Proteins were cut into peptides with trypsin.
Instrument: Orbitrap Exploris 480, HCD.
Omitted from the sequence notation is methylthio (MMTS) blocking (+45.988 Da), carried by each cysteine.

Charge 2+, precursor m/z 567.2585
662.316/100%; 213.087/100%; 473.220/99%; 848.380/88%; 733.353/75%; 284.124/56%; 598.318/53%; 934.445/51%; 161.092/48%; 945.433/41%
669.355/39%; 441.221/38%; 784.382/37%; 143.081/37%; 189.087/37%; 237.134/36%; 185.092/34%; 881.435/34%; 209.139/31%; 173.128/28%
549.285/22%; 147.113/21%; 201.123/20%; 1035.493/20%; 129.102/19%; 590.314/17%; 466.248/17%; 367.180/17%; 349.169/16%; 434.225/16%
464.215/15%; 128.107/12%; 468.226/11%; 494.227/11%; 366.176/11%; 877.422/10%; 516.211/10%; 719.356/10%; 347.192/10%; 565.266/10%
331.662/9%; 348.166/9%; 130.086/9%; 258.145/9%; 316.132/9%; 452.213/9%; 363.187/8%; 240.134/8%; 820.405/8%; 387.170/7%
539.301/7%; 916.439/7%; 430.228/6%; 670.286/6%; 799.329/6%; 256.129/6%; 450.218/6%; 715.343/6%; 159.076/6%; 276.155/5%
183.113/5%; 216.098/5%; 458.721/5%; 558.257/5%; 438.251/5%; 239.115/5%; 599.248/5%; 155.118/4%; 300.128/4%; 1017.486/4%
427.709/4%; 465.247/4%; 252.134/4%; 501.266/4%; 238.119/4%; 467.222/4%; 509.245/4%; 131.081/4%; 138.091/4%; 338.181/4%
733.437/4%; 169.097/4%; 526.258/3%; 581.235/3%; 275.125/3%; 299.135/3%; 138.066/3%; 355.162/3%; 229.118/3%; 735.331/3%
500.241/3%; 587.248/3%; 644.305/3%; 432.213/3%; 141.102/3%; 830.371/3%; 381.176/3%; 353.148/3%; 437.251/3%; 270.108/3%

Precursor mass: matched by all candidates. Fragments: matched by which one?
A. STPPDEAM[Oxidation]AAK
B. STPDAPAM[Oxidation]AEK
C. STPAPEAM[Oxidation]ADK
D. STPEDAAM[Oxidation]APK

B, STPDAPAM[Oxidation]AEK. Match counts for b and y ions: 5 for A, 13 for B, 5 for C and 5 for D.

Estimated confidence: almost certain
Identified fragments: 129.102: y1-H2O, 130.086: y1-NH3, 147.113: y1, 161.092: a2, 189.087: b2, 240.134: internal APA, 258.145: a3, 276.155: y2, 284.124: internal PDA, 316.132: internal PAM[Oxidation], 331.662: y6++, 347.192: y3, 355.162: internal DAPA, 367.180: y7++, 381.176: internal PDAP, 387.170: internal APAM[Oxidation], 430.228: y4-CH4SO, 441.221: y9-CH4SO++, 452.213: internal PDAPA, 464.215: y9-H2O++, 473.220: y9++, 494.227: y4, 501.266: y5-CH4SO, 516.211: internal PAM[Oxidation]AE, 558.257: parent-H2O++, 565.266: y5, 598.318: y6-CH4SO, 599.248: internal PDAPAM[Oxidation], 644.305: y6-H2O, 662.316: y6, 669.355: y7-CH4SO, 715.343: y7-H2O, 733.353: y7, 784.382: y8-CH4SO, 830.371: y8-H2O, 848.380: y8, 881.435: y9-CH4SO, 945.433: y9